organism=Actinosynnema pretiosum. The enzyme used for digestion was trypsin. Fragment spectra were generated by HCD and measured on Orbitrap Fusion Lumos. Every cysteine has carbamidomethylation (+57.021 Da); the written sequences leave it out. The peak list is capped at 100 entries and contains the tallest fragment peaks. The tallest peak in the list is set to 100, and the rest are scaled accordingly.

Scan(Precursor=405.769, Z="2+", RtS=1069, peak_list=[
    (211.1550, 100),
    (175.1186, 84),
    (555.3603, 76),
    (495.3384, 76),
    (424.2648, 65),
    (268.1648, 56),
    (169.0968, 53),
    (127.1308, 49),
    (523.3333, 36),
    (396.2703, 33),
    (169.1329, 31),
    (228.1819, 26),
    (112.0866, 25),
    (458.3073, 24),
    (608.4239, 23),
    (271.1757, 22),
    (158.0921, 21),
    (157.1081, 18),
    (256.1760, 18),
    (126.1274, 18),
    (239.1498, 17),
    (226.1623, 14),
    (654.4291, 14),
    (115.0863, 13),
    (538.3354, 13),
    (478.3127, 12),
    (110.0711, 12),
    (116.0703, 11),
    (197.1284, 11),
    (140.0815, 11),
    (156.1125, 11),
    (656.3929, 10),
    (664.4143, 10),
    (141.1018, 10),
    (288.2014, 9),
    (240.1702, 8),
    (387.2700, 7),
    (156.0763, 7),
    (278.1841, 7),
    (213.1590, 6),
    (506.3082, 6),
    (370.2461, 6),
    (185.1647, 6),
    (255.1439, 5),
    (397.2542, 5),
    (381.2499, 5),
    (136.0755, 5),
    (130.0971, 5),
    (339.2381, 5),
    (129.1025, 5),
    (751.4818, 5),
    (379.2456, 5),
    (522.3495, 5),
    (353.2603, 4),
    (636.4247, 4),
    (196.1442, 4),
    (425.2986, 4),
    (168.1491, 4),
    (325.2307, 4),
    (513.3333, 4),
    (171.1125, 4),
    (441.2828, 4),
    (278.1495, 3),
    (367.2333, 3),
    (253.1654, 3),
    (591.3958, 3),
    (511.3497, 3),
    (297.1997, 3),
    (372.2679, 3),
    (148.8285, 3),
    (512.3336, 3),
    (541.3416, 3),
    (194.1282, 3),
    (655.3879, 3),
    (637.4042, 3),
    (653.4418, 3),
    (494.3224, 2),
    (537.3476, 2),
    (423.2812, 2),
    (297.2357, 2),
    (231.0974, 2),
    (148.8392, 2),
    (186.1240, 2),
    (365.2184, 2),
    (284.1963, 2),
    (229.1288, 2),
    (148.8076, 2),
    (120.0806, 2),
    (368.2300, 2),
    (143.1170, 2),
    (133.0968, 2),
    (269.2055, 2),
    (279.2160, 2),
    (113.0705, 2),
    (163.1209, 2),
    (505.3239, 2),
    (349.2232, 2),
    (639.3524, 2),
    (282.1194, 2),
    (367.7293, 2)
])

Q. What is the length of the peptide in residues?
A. Residues: 7.

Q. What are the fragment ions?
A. 175.1186 y1 +R, 288.2014 y2 +L, 387.2700 y3 +V, 458.3073 y4 +A, 555.3603 y5 +P, 278.1841 y5(2+), 654.4291 y6 +V, 256.1760 b2 +RV, 424.2648 b4 +PA, 523.3333 b5 +V, 157.1081 y1-18, 158.0921 y1-17, 271.1757 y2-17, 370.2461 y3-17, 441.2828 y4-17, 538.3354 y5-17, 637.4042 y6-17, 239.1498 b2-17, 505.3239 b5-18, 506.3082 b5-17, 253.1654 b5-18(2+), 228.1819 a2, 325.2307 a3, 396.2703 a4, 495.3384 a5, 397.2542 p-17(2+), 268.1648 int(VPA), 284.1963 int(AVL), 367.2333 int(VPAV), 381.2499 int(PAVL), 112.0866 immonium R-17

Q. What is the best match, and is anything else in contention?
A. RVPAVLR
Match confidence: very high

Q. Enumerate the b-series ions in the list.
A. b2, b4 and b5.